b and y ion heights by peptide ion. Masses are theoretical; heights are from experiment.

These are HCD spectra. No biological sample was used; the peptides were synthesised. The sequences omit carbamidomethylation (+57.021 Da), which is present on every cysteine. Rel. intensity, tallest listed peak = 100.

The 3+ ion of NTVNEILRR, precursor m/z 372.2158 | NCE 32
175.119 50 y1
216.098 9 b2
222.656 9 y3^2
279.198 18 y4^2
331.220 2 y2
343.719 14 y5^2
400.741 100 y6^2
444.304 5 y3
450.275 49 y7^2
557.388 2 y4
686.431 2 y5
800.474 3 y6

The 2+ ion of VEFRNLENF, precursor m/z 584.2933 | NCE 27
166.086 30 y1
229.118 34 b2
280.129 35 y2
380.211 3 b6^2
409.172 3 y3
444.732 9 b7^2
501.754 12 b8^2
532.288 5 b4
646.331 7 b5
759.415 28 b6
792.400 6 y6
888.457 100 b7
939.468 41 y7
1002.500 38 b8
1068.511 11 y8

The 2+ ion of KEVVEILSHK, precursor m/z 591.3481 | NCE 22
147.113 35 y1
258.145 15 b2
284.172 9 y2
357.213 26 b3
371.204 28 y3
456.282 22 b4
484.288 16 y4
518.295 36 b9^2
527.301 70 y9^2
585.324 15 b5
597.372 15 y5
698.408 16 b6
726.414 39 y6
811.492 21 b7
825.483 44 y7
898.524 11 b8
924.551 65 y8
1035.583 17 b9
1053.594 100 y9

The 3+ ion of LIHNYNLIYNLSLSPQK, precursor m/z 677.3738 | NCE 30
147.113 13 y1
227.175 12 b2
372.224 71 y3
378.195 13 b6^2
434.737 6 b7^2
459.256 38 y4
478.277 5 b4
572.340 19 y5
641.341 15 b5
659.372 74 y6
755.383 50 b6
772.456 24 y7
868.468 100 b7
886.499 33 y8
981.552 35 b8
1049.563 58 y9
1144.615 7 b9
1258.658 5 b10

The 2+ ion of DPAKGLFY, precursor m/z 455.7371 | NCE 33
182.081 100 y1
213.087 14 b2
284.124 10 b3
329.150 18 y2
398.224 8 y7^2
412.219 6 b4
469.241 14 b5
582.325 32 b6
627.350 9 y5
698.387 17 y6
729.393 13 b7

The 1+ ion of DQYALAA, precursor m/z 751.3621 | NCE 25
244.093 12 b2
274.176 2 y3
345.213 5 y4
407.156 22 b3
478.193 84 b4
508.277 10 y5
591.277 94 b5
662.314 100 b6

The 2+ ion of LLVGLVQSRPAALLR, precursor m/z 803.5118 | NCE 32
175.119 100 y1
227.175 66 b2
288.203 8 y2
326.244 8 b3
383.265 32 b4
398.761 3 y7^2
401.287 6 y3
442.277 4 y8^2
472.324 5 y4
496.349 25 b5
555.841 5 y10^2
595.418 8 b6
640.414 54 y6
640.893 11 y12^2
690.428 13 y13^2
746.970 7 y14^2
796.515 6 y7
883.547 5 y8
966.609 26 b9
1011.606 6 y9
1110.674 4 y10
1205.736 9 b12
1280.780 3 y12
1318.821 11 b13
1431.905 45 b14

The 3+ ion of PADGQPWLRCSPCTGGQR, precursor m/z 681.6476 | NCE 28
169.097 13 b2
175.119 1 y1
284.124 11 b3
341.146 4 b4
388.179 3 y7^2
469.204 18 b5
511.264 1 b9^2
518.268 1 y5
589.761 5 y10^2
634.796 3 b11^2
646.303 4 y11^2
739.343 4 y12^2
775.352 6 y7
787.869 100 y13^2
851.899 6 y14^2
862.384 1 y8
880.409 25 y15^2
937.923 57 y16^2
973.441 42 y17^2

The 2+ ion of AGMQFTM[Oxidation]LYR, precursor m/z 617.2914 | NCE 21
175.119 22 y1
260.106 26 b3
338.182 22 y2
388.165 33 b4
451.266 15 y3
487.742 37 y7^2
535.233 23 b5
553.262 44 y8^2
581.773 12 y9^2
598.302 20 y4
636.281 6 b6
699.349 64 y5
783.316 5 b7
846.418 100 y6
896.400 12 b8
974.476 41 y7
1059.464 11 b9
1105.517 1 y8

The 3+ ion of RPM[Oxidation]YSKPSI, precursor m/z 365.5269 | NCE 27
132.102 14 y1
201.102 22 b3^2
219.134 7 y2
254.161 100 b2
316.187 48 y3
401.197 33 b3
438.723 2 b7^2
444.282 14 y4
482.239 7 b8^2
531.314 20 y5
564.260 5 b4
651.292 7 b5
694.377 8 y6
779.387 5 b6

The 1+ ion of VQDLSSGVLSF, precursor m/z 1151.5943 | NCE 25
228.134 8 b2
253.118 3 y2
343.161 24 b3
366.202 5 y3
456.245 23 b4
522.292 4 y5
543.277 15 b5
609.324 13 y6
630.309 7 b6
687.331 39 b7
696.356 18 y7
786.399 100 b8
809.440 5 y8
899.483 55 b9
924.467 5 y9

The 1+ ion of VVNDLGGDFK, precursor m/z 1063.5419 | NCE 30
147.113 12 y1
199.144 20 b2
294.181 56 y2
313.187 12 b3
409.208 14 y3
428.214 54 b4
466.230 36 y4
523.251 100 y5
541.298 19 b5
598.320 6 b6
636.335 80 y6
751.362 24 y7
770.368 36 b8
865.405 54 y8
964.473 14 y9

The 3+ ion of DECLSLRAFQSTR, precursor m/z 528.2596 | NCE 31
175.119 3 y1
245.077 16 b2
363.199 4 y3
405.107 10 b3
433.236 6 y7^2
489.778 12 y8^2
491.257 5 y4
533.294 74 y9^2
589.836 63 y10^2
638.326 2 y5
669.851 100 y11^2
709.363 3 y6
734.372 2 y12^2

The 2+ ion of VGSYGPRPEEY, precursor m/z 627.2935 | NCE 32
157.097 24 b2
182.081 49 y1
244.129 14 b3
359.188 8 b7^2
537.219 6 y4
717.368 6 b7
790.373 49 y6
847.394 100 y7
943.463 11 b9
1010.458 29 y8
1072.506 12 b10
1097.490 29 y9
1154.511 72 y10